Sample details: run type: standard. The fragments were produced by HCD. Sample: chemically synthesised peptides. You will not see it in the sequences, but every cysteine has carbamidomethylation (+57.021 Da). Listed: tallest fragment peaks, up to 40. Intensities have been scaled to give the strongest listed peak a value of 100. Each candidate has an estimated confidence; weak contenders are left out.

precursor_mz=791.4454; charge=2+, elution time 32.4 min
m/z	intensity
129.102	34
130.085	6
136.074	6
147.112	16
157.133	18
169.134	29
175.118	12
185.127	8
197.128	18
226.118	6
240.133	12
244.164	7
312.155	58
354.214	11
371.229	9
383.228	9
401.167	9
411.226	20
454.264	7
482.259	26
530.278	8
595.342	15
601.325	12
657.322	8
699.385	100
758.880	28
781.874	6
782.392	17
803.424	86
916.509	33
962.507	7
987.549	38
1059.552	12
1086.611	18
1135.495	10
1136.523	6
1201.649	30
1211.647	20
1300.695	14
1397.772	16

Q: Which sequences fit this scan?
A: AIPVDVALPQKSSEK 99%

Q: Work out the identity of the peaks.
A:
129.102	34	y1-18
130.085	6	y1-17
136.074	6	?
147.112	16	y1
157.133	18	a2
169.134	29	int PV-28
175.118	12	?
185.127	8	b2
197.128	18	int PV
226.118	6	int PQ
240.133	12	?
244.164	7	?
312.155	58	int PVD
354.214	11	int PQK
371.229	9	?
383.228	9	?
401.167	9	?
411.226	20	int PVDV
454.264	7	?
482.259	26	int PVDVA
530.278	8	?
595.342	15	b6
601.325	12	y11(2+)
657.322	8	int PQKSSE
699.385	100	y13(2+)
758.880	28	?
781.874	6	?
782.392	17	?
803.424	86	y7
916.509	33	y8
962.507	7	?
987.549	38	y9
1059.552	12	?
1086.611	18	y10
1135.495	10	?
1136.523	6	?
1201.649	30	y11
1211.647	20	?
1300.695	14	y12
1397.772	16	y13

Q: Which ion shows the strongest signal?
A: The signal at m/z 699.385 is annotated y13(2+): the last 13 residues (PVDVALPQKSSEK), charge 2+.

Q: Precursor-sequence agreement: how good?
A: Compared with the calculated m/z (791.4460), the error amounts to -0.7 ppm.